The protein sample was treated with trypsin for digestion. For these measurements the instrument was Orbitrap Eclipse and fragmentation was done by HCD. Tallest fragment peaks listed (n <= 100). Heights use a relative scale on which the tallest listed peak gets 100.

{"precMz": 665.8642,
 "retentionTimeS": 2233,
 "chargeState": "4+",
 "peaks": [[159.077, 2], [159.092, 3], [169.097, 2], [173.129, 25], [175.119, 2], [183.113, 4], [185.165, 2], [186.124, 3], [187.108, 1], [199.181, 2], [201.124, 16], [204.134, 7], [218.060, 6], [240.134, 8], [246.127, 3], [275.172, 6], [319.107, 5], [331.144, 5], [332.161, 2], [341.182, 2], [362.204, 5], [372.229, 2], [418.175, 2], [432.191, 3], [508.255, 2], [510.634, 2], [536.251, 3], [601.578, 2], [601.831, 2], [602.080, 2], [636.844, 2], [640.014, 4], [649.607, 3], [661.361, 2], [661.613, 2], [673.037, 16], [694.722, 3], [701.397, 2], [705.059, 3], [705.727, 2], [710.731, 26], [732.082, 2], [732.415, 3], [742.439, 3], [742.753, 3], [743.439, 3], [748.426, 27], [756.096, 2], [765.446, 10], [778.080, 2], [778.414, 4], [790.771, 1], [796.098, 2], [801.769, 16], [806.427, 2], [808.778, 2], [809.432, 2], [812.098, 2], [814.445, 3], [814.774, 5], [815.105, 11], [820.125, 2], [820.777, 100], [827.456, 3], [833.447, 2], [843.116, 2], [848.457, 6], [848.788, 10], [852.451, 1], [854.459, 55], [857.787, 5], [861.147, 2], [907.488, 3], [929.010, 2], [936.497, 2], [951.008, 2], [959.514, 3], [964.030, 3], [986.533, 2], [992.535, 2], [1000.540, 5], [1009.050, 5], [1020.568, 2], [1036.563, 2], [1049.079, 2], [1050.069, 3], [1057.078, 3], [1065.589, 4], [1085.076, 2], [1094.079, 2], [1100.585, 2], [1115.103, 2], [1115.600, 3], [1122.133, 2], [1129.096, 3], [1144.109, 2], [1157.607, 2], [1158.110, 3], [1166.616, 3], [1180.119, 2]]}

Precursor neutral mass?
2659.428 Da, calculated as (m/z − 1.00728) × 4.

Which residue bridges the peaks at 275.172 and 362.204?
Observed difference: 87.032. Matching residue: serine (S). Residue mass: 87.032.

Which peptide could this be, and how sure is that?
VTGC(cam)LIVC(cam)IDRATRLVKSQQSAGK
Probability correct: 0.99
Runners-up: none found

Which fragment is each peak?
int TG 159.077; a2+ 173.129; b2-H2O+ 183.113; y2-H2O+ 186.124; y2-NH3+ 187.108; b2+ 201.124; y2+ 204.134; int GC(cam) 218.060; b3-H2O+ 240.134; y3+ 275.172; int TGC(cam) 319.107; int GC(cam)L 331.144; y4+ 362.204; b4+ 418.175; int TGC(cam)L 432.191; y14+++ 510.634; y21++++ 601.578; y21++++ iso1 601.831; y21++++ iso2 602.080; y17+++ 640.014; p-H2O++++ 661.361; p-NH3++++ 661.613; y18+++ 673.037; y19+++ 710.731; y20+++ 748.426; y14++ 765.446; b21+++ 796.098; y21+++ 801.769; y15-NH3++ 814.445; y22+++ 820.777; y8+ 833.447; y23+++ 854.459; y17-NH3++ 951.008; y17++ 959.514; y18-NH3++ 1000.540; y18++ 1009.050; y19-NH3++ 1057.078; y19++ 1065.589; y20++ 1122.133